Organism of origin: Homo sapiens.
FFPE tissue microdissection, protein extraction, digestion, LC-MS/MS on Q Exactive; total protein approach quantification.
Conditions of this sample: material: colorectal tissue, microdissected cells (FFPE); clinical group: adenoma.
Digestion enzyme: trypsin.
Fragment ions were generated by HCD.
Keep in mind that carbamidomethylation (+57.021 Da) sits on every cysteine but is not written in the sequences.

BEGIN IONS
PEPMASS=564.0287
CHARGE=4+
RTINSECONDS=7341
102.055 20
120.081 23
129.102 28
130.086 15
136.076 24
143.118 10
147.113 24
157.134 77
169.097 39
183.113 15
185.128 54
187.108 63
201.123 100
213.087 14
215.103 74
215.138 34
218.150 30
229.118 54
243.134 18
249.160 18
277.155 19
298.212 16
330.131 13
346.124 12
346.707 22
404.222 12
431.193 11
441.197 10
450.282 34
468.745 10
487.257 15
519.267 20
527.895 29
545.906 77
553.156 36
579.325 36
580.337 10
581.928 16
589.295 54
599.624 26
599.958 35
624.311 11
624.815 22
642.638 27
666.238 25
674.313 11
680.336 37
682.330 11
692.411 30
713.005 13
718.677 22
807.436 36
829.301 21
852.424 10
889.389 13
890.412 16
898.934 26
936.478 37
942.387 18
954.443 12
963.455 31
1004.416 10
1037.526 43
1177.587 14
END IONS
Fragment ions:
m/z 147.113: y1
m/z 450.282: y3
m/z 579.325: y4
m/z 692.411: y5
m/z 346.707: y5(2+)
m/z 807.436: y6
m/z 404.222: y6(2+)
m/z 936.478: y7
m/z 468.745: y7(2+)
m/z 1037.526: y8
m/z 519.267: y8(2+)
m/z 898.934: y14(2+)
m/z 599.624: y14(3+)
m/z 963.455: y15(2+)
m/z 642.638: y15(3+)
m/z 680.336: y16(3+)
m/z 718.677: y17(3+)
m/z 215.103: b2
m/z 129.102: y1-H2O
m/z 130.086: y1-NH3
m/z 954.443: y15-H2O(2+)
m/z 187.108: a2
m/z 346.124: int(TED)
m/z 102.055: E immonium
m/z 120.081: F immonium
m/z 599.958: y14(3+) isotope
Interpretation: VDLEN[+0.9840]RCQSLTEDLEFRK
Est. probability: 0.70
Competing matches: VDLENRCQ[+0.9840]SLTEDLEFRK (0.25)
Same sequence; the site is what is uncertain.
Protein match: Lamin-B1 (LMNB1, P20700)